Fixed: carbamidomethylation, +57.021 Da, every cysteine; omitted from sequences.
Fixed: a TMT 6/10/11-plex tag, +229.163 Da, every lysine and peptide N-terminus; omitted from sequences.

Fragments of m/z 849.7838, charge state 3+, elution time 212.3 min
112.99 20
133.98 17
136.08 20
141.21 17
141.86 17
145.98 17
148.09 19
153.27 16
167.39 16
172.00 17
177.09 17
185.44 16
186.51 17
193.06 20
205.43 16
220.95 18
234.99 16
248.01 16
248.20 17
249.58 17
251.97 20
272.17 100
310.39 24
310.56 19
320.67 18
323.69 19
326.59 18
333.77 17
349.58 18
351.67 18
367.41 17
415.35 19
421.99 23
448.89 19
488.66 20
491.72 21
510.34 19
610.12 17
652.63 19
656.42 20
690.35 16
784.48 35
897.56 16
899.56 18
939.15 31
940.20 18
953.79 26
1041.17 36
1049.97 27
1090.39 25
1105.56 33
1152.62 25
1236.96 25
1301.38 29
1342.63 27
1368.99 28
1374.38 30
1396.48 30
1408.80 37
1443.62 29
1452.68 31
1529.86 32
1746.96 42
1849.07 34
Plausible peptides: {"LLAEQLYENAM[Oxidation]IGAGLLDDPR": "low, 60%"}
What each peak is:
| m/z | ion |
|---|---|
| 272.17 | y2 |
| 784.48 | b5 |
| 656.42 | b4 |
| 136.08 | immonium Y |
| 897.56 | b6 |

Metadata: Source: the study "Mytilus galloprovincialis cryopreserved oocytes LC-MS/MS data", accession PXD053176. The material is from Mytilus galloprovincialis. Sample conditions: material: oocytes; multiplexed conditions: seawater control, DMSO 1.5 M, ethylene glycol 1.5 M, each cryoprotectant with flash freezing or monitored slow freezing; fraction: 5. Protein cleavage by trypsin. The spectra were recorded on LTQ Orbitrap Elite.